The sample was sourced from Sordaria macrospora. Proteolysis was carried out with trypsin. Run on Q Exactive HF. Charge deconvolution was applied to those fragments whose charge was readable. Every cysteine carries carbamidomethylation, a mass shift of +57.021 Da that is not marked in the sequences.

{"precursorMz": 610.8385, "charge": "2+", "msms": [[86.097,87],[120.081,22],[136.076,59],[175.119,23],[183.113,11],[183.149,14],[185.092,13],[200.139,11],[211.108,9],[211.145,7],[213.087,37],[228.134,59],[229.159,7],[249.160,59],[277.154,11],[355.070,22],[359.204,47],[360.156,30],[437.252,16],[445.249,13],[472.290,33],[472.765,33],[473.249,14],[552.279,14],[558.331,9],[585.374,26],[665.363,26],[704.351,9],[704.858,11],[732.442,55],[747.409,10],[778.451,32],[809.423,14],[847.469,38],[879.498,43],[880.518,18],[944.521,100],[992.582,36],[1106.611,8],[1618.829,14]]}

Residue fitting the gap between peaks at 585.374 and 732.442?
The gap equals 147.068 and corresponds to phenylalanine (F), which has a residue mass of 147.068.

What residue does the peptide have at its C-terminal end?
The residue is arginine (R).

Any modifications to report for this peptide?
Nope.

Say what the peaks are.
{"175.119": "y(1)", "359.204": "y(3)", "472.290": "y(4)", "585.374": "y(5)", "732.442": "y(6)", "847.469": "y(7)", "944.521": "y(8)", "472.765": "y(8)++", "277.154": "b(2)", "249.160": "a(2)", "183.149": "int LP-CO", "185.092": "int PS", "211.145": "int LP", "213.087": "int PD", "360.156": "int PDF", "86.097": "immonium L/I", "120.081": "immonium F", "136.076": "immonium Y"}

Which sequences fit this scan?
YLPDFLLPSR 0.99

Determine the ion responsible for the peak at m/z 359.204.
Identity of m/z 359.204: y(3) - the last 3 residues (PSR), charge 1+.

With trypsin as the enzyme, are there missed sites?
Missed sites: 0.

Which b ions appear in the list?
b2.